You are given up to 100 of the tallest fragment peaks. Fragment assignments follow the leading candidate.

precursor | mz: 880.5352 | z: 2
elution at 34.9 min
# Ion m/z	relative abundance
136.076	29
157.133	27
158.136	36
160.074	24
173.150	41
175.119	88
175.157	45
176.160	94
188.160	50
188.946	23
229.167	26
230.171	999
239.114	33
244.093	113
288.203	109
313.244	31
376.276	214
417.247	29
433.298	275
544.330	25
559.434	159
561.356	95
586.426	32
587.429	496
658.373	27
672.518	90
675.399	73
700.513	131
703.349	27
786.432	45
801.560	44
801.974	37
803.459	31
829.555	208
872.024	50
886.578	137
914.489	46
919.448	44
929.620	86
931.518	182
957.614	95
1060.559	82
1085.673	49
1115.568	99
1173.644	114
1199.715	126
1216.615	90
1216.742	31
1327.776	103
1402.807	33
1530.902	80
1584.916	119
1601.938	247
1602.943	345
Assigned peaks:
m/z 376.276: y1
m/z 433.298: y2
m/z 561.356: y3
m/z 675.399: y4
m/z 803.459: y5
m/z 931.518: y7
m/z 1060.559: y8
m/z 1173.644: y9
m/z 587.429: b1
m/z 700.513: b2
m/z 829.555: b3
m/z 886.578: b4
m/z 957.614: b5
m/z 1085.673: b6
m/z 1199.715: b7
m/z 1327.776: b8
m/z 544.330: y3-NH3
m/z 658.373: y4-NH3
m/z 786.432: y5-NH3
m/z 914.489: y7-NH3
m/z 559.434: a1
m/z 672.518: a2
m/z 801.560: a3
m/z 929.620: a5
m/z 872.024: precursor-NH3 2+
m/z 230.171: tag ion
Ranking:
* [TMT6plex]-K[TMT6plex]IEGAQNQGK[TMT6plex] 99%
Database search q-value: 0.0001; Taxon: Mus musculus

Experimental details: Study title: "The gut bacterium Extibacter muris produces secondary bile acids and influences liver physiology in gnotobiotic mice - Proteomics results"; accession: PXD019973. The specimen is from Mus musculus. Conditions of this sample: material: liver. The digest was prepared with trypsin. Source instrument: Q Exactive HF.